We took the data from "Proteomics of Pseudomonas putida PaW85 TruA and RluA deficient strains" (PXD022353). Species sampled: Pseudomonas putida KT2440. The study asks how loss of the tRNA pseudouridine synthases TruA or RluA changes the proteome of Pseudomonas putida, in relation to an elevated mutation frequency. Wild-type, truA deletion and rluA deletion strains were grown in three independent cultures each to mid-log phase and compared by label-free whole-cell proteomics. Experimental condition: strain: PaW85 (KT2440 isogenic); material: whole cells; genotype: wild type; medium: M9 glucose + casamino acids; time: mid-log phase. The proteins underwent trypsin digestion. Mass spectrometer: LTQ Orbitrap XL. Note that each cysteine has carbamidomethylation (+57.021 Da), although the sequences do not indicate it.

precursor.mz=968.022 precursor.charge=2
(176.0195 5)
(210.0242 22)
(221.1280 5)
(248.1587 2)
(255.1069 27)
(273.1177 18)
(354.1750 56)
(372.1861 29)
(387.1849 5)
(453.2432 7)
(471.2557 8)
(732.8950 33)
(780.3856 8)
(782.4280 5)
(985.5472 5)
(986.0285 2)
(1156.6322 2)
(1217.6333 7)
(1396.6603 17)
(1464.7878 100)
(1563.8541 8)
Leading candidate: NGTVVPYTDDKITVAITK [low]
Neutral mass: 1934.029 Da
Ion assignments: y_2 at 248.1587; b_3-18 at 255.1069; b_3 at 273.1177; b_4-18 at 354.1750; b_4 at 372.1861; b_5-18 at 453.2432; b_5 at 471.2557; y_13^2 at 732.8950; y_14^2 at 782.4280; y_13 at 1464.7878; y_14 at 1563.8541